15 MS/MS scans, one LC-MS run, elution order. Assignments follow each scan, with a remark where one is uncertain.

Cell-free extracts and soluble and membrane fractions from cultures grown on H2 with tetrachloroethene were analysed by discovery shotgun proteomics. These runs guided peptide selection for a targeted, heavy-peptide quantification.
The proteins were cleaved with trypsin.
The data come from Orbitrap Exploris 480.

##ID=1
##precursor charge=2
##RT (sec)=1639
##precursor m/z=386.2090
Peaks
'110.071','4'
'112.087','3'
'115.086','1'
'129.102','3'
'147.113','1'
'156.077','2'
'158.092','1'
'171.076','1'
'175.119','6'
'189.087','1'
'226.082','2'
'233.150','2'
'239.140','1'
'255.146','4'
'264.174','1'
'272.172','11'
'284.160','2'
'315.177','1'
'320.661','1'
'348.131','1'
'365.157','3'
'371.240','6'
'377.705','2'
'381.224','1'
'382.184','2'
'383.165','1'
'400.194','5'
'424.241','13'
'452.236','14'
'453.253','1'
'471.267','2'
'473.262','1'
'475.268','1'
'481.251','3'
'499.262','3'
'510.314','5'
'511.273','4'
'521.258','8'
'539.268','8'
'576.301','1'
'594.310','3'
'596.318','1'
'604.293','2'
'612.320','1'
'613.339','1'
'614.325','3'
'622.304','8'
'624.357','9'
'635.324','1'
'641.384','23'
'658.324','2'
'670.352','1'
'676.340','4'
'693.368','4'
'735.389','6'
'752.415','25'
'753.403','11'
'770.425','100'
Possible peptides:
1. RGTHSTL: 45%
Interpreted peaks:
110.071: H immonium
112.087: R-NH3 immonium
233.150: y2
315.177: b3
320.661: b6++
424.241: a4
452.236: b4
511.273: a5
521.258: b5-H2O
539.268: b5
622.304: b6-H2O

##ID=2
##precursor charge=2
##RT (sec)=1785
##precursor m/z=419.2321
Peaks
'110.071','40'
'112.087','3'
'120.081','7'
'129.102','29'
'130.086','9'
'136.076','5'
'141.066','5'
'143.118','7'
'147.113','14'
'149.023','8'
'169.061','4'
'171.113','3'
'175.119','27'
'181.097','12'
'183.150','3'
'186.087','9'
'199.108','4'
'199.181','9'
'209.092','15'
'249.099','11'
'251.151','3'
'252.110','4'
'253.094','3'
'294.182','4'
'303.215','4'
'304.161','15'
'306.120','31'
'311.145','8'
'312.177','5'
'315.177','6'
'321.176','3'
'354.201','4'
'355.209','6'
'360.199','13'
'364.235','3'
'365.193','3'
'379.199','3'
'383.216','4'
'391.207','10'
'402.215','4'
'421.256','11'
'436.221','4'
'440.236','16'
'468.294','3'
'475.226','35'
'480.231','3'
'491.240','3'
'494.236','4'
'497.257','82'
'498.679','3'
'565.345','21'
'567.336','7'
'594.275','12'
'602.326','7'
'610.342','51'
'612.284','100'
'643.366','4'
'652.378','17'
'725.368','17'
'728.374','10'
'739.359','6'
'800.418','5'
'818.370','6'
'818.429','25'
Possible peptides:
1. ANSPLAHK: 85%
PTMs: none; Precursor error: -1.0 ppm
Interpreted peaks:
110.071: H immonium
129.102: y1-H2O
130.086: y1-NH3
147.113: y1
169.061: b2-NH3
186.087: b2
355.209: y3
468.294: y4
565.345: y5
652.378: y6

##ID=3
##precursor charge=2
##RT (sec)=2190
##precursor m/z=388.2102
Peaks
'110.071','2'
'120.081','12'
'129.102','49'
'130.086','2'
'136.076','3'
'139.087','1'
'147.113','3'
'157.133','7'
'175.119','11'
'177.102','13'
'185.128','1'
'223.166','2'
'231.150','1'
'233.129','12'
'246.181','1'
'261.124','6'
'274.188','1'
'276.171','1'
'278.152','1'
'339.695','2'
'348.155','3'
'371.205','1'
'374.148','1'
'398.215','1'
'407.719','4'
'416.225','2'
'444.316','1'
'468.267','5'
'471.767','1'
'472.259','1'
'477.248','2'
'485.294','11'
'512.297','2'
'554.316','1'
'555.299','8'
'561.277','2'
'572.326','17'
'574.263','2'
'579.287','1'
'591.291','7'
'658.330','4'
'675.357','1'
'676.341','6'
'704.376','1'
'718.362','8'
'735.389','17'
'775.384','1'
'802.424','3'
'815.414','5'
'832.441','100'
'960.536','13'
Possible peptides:
1. ALNMQAK: 70%
Interpreted peaks:
129.102: y1-H2O
130.086: y1-NH3
147.113: y1
157.133: a2
185.128: b2
477.248: y4
574.263: y5-NH3
591.291: y5
704.376: y6

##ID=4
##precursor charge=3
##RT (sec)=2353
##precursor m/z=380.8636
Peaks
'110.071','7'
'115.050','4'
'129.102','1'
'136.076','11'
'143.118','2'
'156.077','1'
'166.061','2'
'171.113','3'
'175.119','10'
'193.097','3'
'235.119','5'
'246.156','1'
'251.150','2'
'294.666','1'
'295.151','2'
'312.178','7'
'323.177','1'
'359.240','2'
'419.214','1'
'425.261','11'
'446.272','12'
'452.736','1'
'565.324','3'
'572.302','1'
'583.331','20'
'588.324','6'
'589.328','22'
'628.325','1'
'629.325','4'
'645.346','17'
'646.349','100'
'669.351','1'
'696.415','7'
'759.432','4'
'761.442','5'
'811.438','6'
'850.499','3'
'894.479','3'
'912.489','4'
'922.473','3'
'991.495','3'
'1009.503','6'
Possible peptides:
1. GGNTDIHSLAR: 99%
PTMs: none; Precursor error: +0.6 ppm
Interpreted peaks:
110.071: H immonium
115.050: b2
175.119: y1
246.156: y2
359.240: y3
446.272: y4
565.324: y5-H2O
583.331: y5
696.415: y6
811.438: y7
894.479: y8-H2O
912.489: y8
1009.503: y9-NH3

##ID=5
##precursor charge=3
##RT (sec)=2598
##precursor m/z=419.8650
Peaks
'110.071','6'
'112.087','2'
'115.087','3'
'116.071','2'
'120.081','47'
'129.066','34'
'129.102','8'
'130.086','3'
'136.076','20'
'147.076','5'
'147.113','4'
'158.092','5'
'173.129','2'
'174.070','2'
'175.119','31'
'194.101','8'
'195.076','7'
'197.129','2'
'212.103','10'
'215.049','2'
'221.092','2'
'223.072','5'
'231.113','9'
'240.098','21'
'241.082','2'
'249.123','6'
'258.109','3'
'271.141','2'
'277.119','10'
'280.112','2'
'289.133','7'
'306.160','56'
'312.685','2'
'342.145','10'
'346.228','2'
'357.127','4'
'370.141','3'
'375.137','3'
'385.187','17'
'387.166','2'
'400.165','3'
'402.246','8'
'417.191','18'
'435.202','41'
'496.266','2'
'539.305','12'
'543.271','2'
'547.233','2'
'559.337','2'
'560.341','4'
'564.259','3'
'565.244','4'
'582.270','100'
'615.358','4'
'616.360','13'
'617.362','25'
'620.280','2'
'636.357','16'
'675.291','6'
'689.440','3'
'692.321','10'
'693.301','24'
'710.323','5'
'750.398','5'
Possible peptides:
1. AC(+57.02)FENPHGLGR: 85%
PTMs: carbamidomethylation on C2; Precursor error: +0.9 ppm
Interpreted peaks:
110.071: H immonium
112.087: R-NH3 immonium
120.081: F immonium
158.092: y1-NH3
175.119: y1
402.246: y4
539.305: y5
636.357: y6
750.398: y7

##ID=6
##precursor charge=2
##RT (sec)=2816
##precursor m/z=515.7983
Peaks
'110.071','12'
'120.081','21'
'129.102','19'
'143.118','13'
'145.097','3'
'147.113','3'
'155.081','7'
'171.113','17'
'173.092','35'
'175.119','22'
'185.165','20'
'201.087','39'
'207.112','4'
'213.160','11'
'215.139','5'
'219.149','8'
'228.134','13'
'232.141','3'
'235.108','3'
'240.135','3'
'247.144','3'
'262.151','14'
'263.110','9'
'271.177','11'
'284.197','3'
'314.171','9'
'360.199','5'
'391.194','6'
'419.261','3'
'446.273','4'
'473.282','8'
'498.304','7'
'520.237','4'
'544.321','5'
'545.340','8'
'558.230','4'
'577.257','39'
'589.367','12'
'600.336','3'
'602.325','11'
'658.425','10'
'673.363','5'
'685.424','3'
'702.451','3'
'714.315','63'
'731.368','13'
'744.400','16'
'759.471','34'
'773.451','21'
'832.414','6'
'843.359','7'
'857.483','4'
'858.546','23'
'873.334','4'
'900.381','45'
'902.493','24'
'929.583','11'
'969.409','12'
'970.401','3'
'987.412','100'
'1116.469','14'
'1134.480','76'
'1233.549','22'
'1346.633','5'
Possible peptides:
1. KEDIVASLR: 90%
PTMs: none; Precursor error: +0.2 ppm
Interpreted peaks:
175.119: y1
240.135: b2-H2O
271.177: y2-NH3
446.273: y4
545.340: y5
658.425: y6
773.451: y7
902.493: y8

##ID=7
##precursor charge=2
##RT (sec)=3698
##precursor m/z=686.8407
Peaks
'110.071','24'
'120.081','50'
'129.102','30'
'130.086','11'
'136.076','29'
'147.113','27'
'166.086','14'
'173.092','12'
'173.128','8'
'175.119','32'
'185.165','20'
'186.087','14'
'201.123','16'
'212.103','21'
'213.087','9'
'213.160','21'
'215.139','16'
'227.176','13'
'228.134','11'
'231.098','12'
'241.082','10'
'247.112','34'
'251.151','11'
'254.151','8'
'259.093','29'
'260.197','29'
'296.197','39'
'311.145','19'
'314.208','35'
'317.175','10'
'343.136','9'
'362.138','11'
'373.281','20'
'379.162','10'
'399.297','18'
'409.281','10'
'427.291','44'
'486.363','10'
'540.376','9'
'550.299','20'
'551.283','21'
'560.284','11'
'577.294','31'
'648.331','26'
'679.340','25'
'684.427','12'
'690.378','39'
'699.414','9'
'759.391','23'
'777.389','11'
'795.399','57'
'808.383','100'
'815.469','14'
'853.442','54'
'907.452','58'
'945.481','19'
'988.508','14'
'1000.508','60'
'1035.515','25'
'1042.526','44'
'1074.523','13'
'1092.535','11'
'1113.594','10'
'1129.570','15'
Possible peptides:
1. EEIFYIAETTR selected as M+1: 90%
PTMs: none
Interpreted peaks:
120.081: F immonium
136.076: Y immonium
175.119: y1
231.098: a2
241.082: b2-H2O
259.093: b2
577.294: y5
690.378: y6
777.389: b6-H2O
795.399: b6
853.442: y7
1000.508: y8
1113.594: y9

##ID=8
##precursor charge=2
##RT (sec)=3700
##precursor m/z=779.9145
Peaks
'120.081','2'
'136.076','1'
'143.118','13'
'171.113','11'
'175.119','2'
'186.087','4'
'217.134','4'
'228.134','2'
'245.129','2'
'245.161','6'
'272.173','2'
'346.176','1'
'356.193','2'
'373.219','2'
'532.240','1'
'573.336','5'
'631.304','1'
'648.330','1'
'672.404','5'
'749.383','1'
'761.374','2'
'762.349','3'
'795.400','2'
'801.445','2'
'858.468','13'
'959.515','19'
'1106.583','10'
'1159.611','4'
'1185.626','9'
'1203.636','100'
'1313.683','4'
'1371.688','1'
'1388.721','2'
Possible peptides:
1. GIGQPFTGEVSLTPR: 99%
PTMs: none; Precursor error: -0.4 ppm
Interpreted peaks:
120.081: F immonium
143.118: a2
171.113: b2
175.119: y1
186.087: internal GQ
217.134: internal PF-CO
228.134: b3
245.129: internal PF
272.173: y2
346.176: internal PFT
356.193: b4
373.219: y3
532.240: internal PFTGE
573.336: y5
631.304: internal PFTGEV
672.404: y6
801.445: y7
858.468: y8
959.515: y9
1106.583: y10
1185.626: y11-H2O
1203.636: y11
1313.683: y12-H2O
1371.688: y13-NH3
1388.721: y13

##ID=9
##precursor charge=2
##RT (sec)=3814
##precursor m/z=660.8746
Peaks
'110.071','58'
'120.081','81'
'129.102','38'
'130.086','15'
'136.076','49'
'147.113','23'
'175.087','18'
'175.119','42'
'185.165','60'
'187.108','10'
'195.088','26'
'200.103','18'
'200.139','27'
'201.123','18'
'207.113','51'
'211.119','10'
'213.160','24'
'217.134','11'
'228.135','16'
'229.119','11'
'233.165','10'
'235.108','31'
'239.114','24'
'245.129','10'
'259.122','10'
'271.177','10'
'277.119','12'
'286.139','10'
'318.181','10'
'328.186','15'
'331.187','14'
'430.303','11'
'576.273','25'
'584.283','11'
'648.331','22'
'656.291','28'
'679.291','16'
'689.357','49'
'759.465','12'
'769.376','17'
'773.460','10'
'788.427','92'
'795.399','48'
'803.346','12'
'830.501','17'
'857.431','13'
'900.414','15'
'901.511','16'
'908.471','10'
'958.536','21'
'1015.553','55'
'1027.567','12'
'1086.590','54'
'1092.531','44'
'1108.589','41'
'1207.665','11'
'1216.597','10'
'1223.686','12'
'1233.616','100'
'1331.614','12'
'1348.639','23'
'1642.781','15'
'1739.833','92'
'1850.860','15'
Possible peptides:
1. IVDYATEVILGK: 95%
PTMs: none; Precursor error: +0.7 ppm
Interpreted peaks:
129.102: y1-H2O
130.086: y1-NH3
136.076: Y immonium
147.113: y1
185.165: a2
187.108: y2-NH3
213.160: b2
328.186: b3
430.303: y4
759.465: y7
830.501: y8
1108.589: y10
1207.665: y11

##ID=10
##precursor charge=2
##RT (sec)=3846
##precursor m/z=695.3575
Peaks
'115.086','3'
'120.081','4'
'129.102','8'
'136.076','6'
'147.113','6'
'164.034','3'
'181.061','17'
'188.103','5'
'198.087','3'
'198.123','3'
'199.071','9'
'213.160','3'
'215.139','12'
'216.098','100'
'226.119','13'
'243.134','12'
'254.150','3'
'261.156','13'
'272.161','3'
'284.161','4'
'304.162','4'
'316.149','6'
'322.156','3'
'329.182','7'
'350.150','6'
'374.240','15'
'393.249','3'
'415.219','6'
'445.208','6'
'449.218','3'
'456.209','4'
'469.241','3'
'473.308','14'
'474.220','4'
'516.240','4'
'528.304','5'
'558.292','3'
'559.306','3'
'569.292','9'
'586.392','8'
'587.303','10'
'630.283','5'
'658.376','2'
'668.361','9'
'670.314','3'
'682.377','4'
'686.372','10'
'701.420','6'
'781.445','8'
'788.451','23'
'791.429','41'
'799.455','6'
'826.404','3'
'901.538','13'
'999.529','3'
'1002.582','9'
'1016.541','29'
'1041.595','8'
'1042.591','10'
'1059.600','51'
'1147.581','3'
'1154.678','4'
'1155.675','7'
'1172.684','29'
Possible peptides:
1. ELMPQPFAEISK: 50%
Interpreted peaks:
120.081: F immonium
129.102: y1-H2O
147.113: y1
215.139: a2
243.134: b2
791.429: y7
1016.541: y9
1147.581: y10

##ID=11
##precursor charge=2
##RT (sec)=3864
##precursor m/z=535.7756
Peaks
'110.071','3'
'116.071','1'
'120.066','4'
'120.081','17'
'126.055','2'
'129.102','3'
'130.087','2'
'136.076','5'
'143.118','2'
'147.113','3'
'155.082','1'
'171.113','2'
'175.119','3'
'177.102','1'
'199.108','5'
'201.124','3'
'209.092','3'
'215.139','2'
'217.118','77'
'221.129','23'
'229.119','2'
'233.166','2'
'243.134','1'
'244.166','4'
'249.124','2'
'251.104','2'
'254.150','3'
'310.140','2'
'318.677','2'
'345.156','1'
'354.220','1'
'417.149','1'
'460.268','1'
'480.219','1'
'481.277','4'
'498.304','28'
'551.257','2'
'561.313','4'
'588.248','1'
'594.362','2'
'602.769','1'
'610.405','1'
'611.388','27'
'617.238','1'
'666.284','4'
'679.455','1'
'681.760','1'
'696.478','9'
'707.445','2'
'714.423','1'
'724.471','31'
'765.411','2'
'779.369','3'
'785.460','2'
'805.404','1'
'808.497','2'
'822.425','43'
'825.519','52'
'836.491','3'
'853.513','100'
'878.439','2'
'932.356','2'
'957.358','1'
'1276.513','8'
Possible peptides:
1. TFGGFTVWR: 75%
Interpreted peaks:
120.081: F immonium
175.119: y1
221.129: a2
249.124: b2
345.156: b4-H2O
460.268: y3
561.313: y4
765.411: y6
805.404: y7-NH3
822.425: y7

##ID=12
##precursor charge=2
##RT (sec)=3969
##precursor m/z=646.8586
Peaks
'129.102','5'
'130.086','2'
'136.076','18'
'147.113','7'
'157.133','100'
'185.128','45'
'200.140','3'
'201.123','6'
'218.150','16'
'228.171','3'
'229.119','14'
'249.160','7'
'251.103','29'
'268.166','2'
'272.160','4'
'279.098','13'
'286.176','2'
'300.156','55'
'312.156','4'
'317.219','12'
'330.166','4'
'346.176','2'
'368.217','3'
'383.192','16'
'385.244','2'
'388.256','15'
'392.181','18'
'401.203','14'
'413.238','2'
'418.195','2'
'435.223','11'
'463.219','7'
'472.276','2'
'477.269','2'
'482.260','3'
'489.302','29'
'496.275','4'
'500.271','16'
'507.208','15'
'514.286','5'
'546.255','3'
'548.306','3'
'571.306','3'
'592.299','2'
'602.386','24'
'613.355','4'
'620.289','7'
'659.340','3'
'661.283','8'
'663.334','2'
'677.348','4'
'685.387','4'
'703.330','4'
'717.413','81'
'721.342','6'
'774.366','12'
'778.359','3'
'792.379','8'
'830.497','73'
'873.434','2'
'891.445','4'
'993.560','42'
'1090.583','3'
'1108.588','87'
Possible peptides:
1. ALDYLDITAVAK: 99%
PTMs: none; Precursor error: +0.2 ppm
Interpreted peaks:
129.102: y1-H2O
130.086: y1-NH3
136.076: Y immonium
147.113: y1
157.133: a2
185.128: b2
200.140: y2-H2O
201.123: y2-NH3
218.150: y2
229.119: internal LD
251.103: internal DY-CO
268.166: internal ITA-H2O
272.160: a3
279.098: internal DY
286.176: internal ITA
300.156: b3
312.156: internal DIT-H2O
317.219: y3
330.166: internal DIT
385.244: internal ITAV
388.256: y4
392.181: internal LDY
401.203: internal DITA
435.223: a4
463.219: b4
472.276: y5-NH3
489.302: y5
507.208: internal DYLD
602.386: y6
717.413: y7
830.497: y8
993.560: y9
1090.583: y10-H2O
1108.588: y10

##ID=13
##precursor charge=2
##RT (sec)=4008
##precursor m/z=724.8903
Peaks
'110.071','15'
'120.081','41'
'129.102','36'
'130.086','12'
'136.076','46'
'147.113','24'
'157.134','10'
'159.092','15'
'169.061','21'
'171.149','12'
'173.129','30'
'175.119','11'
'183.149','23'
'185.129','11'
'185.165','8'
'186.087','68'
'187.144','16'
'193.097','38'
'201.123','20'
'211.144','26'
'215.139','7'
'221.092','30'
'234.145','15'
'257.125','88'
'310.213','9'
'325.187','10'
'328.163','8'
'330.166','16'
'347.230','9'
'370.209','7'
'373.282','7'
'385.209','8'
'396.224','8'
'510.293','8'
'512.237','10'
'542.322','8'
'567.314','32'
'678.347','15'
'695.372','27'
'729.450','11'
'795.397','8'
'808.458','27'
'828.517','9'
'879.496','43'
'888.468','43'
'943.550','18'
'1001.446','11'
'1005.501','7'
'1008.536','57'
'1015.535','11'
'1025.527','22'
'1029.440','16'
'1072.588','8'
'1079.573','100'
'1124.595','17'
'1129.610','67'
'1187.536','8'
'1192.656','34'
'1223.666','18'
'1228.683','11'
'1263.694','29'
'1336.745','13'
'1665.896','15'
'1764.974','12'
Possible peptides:
1. GQALAEAIQGYLSK: 99%
PTMs: none; Precursor error: -0.7 ppm
Interpreted peaks:
129.102: y1-H2O
130.086: y1-NH3
136.076: Y immonium
147.113: y1
157.134: internal AL-CO
169.061: b2-NH3
173.129: internal LS-CO
185.129: internal AL
186.087: b2
193.097: internal GY-CO
201.123: internal LS
221.092: internal GY
234.145: y2
257.125: b3
347.230: y3
370.209: b4
385.209: internal ALAE
510.293: y4
567.314: y5
678.347: y6-NH3
695.372: y6
808.458: y7
879.496: y8
1008.536: y9
1079.573: y10
1192.656: y11
1263.694: y12

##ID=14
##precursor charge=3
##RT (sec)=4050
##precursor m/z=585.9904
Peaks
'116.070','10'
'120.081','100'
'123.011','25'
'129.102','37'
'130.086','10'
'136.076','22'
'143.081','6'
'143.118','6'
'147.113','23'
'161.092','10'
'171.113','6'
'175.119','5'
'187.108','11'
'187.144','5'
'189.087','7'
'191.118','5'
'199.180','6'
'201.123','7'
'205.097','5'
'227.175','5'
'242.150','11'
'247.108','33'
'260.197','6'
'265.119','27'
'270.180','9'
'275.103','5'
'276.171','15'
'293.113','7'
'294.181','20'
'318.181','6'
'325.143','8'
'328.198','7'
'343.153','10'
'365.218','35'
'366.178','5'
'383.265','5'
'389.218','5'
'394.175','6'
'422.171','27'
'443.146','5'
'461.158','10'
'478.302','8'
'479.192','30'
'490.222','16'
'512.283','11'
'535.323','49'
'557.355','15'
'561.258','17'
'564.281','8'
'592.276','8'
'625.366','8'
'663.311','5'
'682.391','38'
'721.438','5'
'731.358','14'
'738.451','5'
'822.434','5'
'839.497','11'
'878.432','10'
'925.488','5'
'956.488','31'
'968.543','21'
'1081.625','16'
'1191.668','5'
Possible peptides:
1. STLSSAQIETIIHDIK: 99%
PTMs: none; Precursor error: +4.5 ppm
Interpreted peaks:
129.102: y1-H2O
130.086: y1-NH3
147.113: y1
161.092: a2
189.087: b2
260.197: y2
512.283: y4
625.366: y5
738.451: y6
839.497: y7
968.543: y8
1081.625: y9
1191.668: y10-H2O

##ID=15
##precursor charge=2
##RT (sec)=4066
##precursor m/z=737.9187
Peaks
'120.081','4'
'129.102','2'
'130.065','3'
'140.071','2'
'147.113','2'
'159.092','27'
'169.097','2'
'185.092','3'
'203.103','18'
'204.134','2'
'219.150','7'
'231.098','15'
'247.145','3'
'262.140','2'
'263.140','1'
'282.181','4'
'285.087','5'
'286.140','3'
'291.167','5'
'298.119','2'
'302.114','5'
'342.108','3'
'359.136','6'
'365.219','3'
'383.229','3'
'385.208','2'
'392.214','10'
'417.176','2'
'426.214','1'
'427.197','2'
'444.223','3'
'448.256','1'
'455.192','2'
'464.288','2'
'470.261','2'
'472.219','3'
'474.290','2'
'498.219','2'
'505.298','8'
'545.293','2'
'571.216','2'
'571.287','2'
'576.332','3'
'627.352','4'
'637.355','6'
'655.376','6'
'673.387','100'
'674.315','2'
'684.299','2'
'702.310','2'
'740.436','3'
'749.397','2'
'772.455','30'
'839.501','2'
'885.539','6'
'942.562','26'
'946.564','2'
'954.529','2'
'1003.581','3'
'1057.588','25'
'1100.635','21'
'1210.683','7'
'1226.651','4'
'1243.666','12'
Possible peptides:
1. FVQPGPIVYIVDK: 90%
PTMs: none; Precursor error: -0.2 ppm
Interpreted peaks:
120.081: F immonium
129.102: y1-H2O
147.113: y1
219.150: a2
247.145: b2
262.140: y2
474.290: y4
637.355: y5
655.376: y12-H2O++
946.564: y8
1003.581: y9
1100.635: y10
1210.683: y11-H2O